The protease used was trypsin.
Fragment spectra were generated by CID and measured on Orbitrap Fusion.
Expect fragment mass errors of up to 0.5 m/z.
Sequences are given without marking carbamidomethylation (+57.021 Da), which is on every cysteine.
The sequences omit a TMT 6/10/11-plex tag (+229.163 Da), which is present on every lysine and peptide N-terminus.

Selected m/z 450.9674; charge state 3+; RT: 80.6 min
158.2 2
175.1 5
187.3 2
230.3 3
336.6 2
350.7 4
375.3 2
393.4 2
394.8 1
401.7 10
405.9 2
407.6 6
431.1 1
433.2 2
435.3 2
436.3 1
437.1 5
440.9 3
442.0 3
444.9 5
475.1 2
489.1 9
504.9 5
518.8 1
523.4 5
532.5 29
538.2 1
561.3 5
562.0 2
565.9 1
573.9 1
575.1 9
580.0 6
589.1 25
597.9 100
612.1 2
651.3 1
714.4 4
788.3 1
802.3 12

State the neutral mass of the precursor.
It is 1349.880 Da, since (m/z − 1.00728) × 3 gives that value.

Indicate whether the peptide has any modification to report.
No modification to report.

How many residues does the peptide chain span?
Peptide length = 7 residues.

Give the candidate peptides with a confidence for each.
LKLYSLR (0.99)

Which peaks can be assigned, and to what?
532.5 -> b5++, 589.1 -> b6++, 489.1 -> b4++, 407.6 -> b3++, 580.0 -> b6-H2O++, 175.1 -> y1, 523.4 -> b5-H2O++, 504.9 -> y6++, 350.7 -> b2++, 158.2 -> y1-NH3